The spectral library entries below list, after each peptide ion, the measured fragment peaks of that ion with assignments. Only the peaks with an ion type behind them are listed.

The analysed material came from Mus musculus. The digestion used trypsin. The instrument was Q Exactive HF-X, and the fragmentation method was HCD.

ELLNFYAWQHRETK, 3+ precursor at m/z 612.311
* mz = 129.103 | h = 60.1 | assignment = y1-H2O
* mz = 136.076 | h = 100.0 | assignment = immonium Y
* mz = 147.112 | h = 34.5 | assignment = y1
* mz = 215.139 | h = 72.0 | assignment = a2
* mz = 243.134 | h = 25.7 | assignment = b2
* mz = 528.266 | h = 28.3 | assignment = y8^2
* mz = 533.303 | h = 13.4 | assignment = y4
* mz = 609.800 | h = 32.6 | assignment = y9^2
* mz = 670.359 | h = 23.0 | assignment = y5
* mz = 683.338 | h = 42.5 | assignment = y10^2
* mz = 740.355 | h = 53.6 | assignment = y11^2
* mz = 788.390 | h = 17.1 | assignment = y12-NH3^2
* mz = 796.895 | h = 46.9 | assignment = y12^2
* mz = 984.496 | h = 19.5 | assignment = y7
* mz = 1055.531 | h = 18.8 | assignment = y8
Probability correct: 99%

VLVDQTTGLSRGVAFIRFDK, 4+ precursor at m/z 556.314
* mz = 171.113 | h = 4.0 | assignment = int. GL
* mz = 173.128 | h = 3.3 | assignment = int. LS-CO
* mz = 185.165 | h = 100.0 | assignment = a2
* mz = 187.107 | h = 8.3 | assignment = int. VD-CO
* mz = 201.123 | h = 2.8 | assignment = int. LS
* mz = 213.159 | h = 56.1 | assignment = b2
* mz = 215.102 | h = 11.7 | assignment = int. VD
* mz = 244.093 | h = 18.7 | assignment = int. DQ
* mz = 327.130 | h = 3.0 | assignment = int. DQT-H2O
* mz = 328.187 | h = 2.3 | assignment = int. LVD
* mz = 343.159 | h = 7.9 | assignment = int. VDQ
* mz = 345.141 | h = 3.3 | assignment = int. DQT
* mz = 448.755 | h = 3.4 | assignment = y7^2
* mz = 489.283 | h = 2.6 | assignment = y13^3
* mz = 489.615 | h = 4.5 | assignment = y13^3 13C
* mz = 522.963 | h = 3.5 | assignment = y14^3
* mz = 523.299 | h = 4.0 | assignment = y14^3 13C
* mz = 637.674 | h = 3.3 | assignment = y17^3
* mz = 648.364 | h = 12.3 | assignment = y11^2
* mz = 678.394 | h = 2.7 | assignment = y5
* mz = 704.905 | h = 6.4 | assignment = y12^2
* mz = 724.903 | h = 4.1 | assignment = y13-NH3^2
* mz = 733.417 | h = 44.5 | assignment = y13^2
* mz = 774.930 | h = 4.6 | assignment = y14-H2O^2
* mz = 775.431 | h = 5.5 | assignment = y14-NH3^2
* mz = 783.940 | h = 72.6 | assignment = y14^2
* mz = 825.454 | h = 20.7 | assignment = y6
* mz = 825.945 | h = 16.4 | assignment = y15-NH3^2
* mz = 834.463 | h = 79.7 | assignment = y15^2
* mz = 889.480 | h = 4.8 | assignment = y16-H2O^2
* mz = 889.984 | h = 17.4 | assignment = y16-NH3^2
* mz = 896.498 | h = 10.4 | assignment = y7
* mz = 898.495 | h = 34.4 | assignment = y16^2
* mz = 947.003 | h = 8.6 | assignment = y17-H2O^2
* mz = 956.009 | h = 52.6 | assignment = y17^2
* mz = 1005.536 | h = 2.5 | assignment = y18^2
* mz = 1052.578 | h = 3.0 | assignment = y9
Probability correct: 99%